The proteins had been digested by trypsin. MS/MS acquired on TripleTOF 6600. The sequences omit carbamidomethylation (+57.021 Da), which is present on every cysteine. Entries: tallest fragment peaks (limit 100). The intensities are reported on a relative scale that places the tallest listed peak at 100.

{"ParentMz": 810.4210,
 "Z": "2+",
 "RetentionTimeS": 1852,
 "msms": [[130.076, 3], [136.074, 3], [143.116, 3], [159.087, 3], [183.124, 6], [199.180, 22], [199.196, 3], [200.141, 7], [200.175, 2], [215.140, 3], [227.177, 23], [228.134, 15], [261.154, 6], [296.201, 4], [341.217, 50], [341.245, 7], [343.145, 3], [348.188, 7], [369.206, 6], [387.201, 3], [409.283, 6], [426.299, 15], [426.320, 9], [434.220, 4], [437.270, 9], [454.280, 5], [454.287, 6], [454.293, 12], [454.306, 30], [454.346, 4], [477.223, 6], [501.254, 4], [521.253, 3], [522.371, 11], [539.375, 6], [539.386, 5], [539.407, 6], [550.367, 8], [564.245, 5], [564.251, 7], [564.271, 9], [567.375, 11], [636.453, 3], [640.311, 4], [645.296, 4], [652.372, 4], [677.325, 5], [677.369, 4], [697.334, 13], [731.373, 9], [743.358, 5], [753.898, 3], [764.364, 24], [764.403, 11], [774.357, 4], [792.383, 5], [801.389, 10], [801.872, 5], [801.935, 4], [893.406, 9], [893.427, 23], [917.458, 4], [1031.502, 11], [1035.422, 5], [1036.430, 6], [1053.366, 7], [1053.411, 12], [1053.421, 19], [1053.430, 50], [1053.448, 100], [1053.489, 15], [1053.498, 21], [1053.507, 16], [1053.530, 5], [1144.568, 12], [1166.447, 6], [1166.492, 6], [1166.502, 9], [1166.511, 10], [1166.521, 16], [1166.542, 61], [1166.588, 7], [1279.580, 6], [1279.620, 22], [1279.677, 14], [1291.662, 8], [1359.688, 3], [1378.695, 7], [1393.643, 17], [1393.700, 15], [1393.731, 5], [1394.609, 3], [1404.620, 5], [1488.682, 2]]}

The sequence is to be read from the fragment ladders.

Precursor m/z 810.4210, charge 2+, neutral mass 1618.827 Da.

Reading the y ions from the C-terminus, with water plus a proton (19.018) as the start:
y ion 261.154: +242.136 = a gap consistent with E + L/I, or K + N
y ion 348.188: +87.034 = S
y ion 477.223: +129.035 = E
y ion 564.271: +87.048 = S
y ion 893.427: +329.156 = unidentified residues
y ion 1053.448: +160.021 = C(+57.02)
y ion 1166.542: +113.094 = L/I
y ion 1279.620: +113.078 = L/I
y ion 1393.643: +114.023 = N
Taking the last y ion from MH+ leaves 226.19 = unidentified residues

Take a proton (1.007) as the start and read the b series from the N-terminus:
b2 227.177: +226.170 = tentatively L/I + L/I
b3 341.217: +114.040 = N
b4 454.306: +113.089 = L/I
b ion 1359.688: +905.382 = unidentified residues
From the last b ion up to MH+ less water: 242.14 = a gap consistent with E + L/I, or K + N

Sequence with mass gaps: <gap 226.170>NLLC<gap 329.156>SES<gap 242.136>. I and L are not distinguished.

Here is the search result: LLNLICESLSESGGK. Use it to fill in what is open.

Gap 226.170 -> LL (226.168)
Gap 329.156 -> ESL (329.159)
Gap 242.136 -> GGK (242.138)
Peptide mass: 1618.824 Da (calculated).

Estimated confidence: very high, 99%
Fragment matches: {"1053.448": "y(10)", "1166.542": "y(11)", "341.217": "b(3)", "454.306": "b(4)", "764.364": "y(8)", "227.177": "b(2)", "893.427": "y(9)", "199.180": "a(2)", "1279.620": "y(12)", "1393.643": "y(13)", "228.134": "internal-LN", "697.334": "y(13)++", "437.270": "b(4)-NH3", "564.271": "y(6)", "550.367": "b(5)-NH3", "348.188": "y(4)", "200.141": "internal-LN-CO", "261.154": "y(3)", "477.223": "y(5)", "1036.430": "y(10)-NH3", "1035.422": "y(10)-H2O", "640.311": "y(12)++", "1359.688": "b(12)"}